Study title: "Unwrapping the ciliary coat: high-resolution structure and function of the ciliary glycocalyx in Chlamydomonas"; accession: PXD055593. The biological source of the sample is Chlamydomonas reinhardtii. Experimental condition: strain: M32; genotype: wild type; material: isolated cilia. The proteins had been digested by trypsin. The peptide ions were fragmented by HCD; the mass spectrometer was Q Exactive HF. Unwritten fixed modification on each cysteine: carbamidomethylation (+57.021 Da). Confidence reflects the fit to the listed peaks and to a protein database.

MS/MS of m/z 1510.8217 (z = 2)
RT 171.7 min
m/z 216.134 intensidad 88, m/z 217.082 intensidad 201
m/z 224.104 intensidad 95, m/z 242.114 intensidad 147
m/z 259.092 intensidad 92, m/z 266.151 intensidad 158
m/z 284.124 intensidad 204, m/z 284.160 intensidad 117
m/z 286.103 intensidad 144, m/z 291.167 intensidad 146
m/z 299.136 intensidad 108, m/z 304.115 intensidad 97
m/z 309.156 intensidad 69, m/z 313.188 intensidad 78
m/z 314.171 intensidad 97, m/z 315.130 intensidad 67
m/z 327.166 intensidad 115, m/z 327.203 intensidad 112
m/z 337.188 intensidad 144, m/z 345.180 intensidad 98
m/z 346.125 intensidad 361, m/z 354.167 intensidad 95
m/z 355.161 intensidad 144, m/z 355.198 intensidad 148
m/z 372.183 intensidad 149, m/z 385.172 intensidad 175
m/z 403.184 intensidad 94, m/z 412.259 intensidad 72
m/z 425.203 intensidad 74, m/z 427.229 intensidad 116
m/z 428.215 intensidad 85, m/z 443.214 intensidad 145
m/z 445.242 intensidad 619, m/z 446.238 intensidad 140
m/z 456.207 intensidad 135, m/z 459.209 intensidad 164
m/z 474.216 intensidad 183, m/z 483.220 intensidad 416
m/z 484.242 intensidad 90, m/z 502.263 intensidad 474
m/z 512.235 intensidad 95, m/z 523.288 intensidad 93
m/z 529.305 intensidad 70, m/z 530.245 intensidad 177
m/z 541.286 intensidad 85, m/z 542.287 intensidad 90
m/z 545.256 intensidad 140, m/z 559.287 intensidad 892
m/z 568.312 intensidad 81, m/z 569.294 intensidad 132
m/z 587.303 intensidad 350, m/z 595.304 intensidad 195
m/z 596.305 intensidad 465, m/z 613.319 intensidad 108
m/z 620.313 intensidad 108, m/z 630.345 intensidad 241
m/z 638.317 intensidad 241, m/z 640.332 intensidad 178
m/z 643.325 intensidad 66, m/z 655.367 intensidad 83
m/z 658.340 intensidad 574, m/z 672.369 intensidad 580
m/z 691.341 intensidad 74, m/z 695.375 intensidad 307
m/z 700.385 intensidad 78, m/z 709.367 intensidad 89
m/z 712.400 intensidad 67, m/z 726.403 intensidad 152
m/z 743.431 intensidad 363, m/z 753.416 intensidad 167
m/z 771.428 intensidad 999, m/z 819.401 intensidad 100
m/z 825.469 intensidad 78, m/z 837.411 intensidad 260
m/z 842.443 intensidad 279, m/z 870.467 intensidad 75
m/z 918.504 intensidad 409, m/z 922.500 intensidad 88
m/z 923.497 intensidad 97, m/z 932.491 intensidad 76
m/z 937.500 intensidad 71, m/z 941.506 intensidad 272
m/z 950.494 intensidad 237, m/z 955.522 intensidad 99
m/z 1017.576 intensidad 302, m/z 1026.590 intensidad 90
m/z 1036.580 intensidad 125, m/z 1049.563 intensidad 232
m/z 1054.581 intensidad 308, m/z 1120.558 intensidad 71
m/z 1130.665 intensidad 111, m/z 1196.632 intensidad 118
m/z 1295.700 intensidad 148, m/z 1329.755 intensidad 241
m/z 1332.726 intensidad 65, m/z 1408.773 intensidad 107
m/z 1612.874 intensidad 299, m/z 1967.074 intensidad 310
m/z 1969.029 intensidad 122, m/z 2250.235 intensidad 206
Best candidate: KSEEIALPSVPGSLPADAQIVFVLGGPGSGK (0.99)
Modifications: none
Molecular formula: C136H222N34O43
Error: +1.9 ppm
Explained intensity: 69%
From protein: adenylate kinase (CHLRE_01g029750v5, A0A2K3E6L7)
Protein positions: 1542-1572
Precursor neutral mass: 3019.629 Da
Residues whose order the peaks leave open: K1-S2, P8-S9, P11-S13, A16-D17, A18-Q19, P27-G28, S29-K31
Interpreted peaks:
y3: 291.167
y5: 445.242
y6: 502.263
y7: 559.287
y8: 672.369
y10: 918.504
y11: 1017.576
y12: 1130.665
y14: 1329.755
y17: 1612.874
y21: 1967.074
b2: 216.134
b3: 345.180
b4: 474.216
b5: 587.303
b6: 658.340
b7: 771.428
b9: 955.522
b10: 1054.581
b13: 1295.700
b14: 1408.773
b15^2+: 753.416
b22: 2250.235
y5-H2O: 427.229
y5-NH3: 428.215
b3-H2O: 327.166
b4-H2O: 456.207
b5-H2O: 569.294
b6-H2O: 640.332
b9-H2O: 937.500
b10-H2O: 1036.580
a6: 630.345
a7: 743.431
a10: 1026.590
internal-SE: 217.082
internal-PGS-H2O: 224.104
internal-PGS: 242.114
internal-EE: 259.092
internal-PSV-H2O: 266.151
internal-PAD: 284.124
internal-PSV: 284.160
internal-GPGS: 299.136
internal-AQI: 313.188
internal-EIA: 314.171
internal-DAQ: 315.130
internal-VLGG: 327.203
internal-SEE: 346.125
internal-PADA: 355.161
internal-PGSL: 355.198
internal-AQIV: 412.259
internal-EEIA: 443.214
internal-SEEI: 459.209
internal-PADAQ: 483.220
internal-PGSLPA: 523.288
internal-PADAQI: 596.305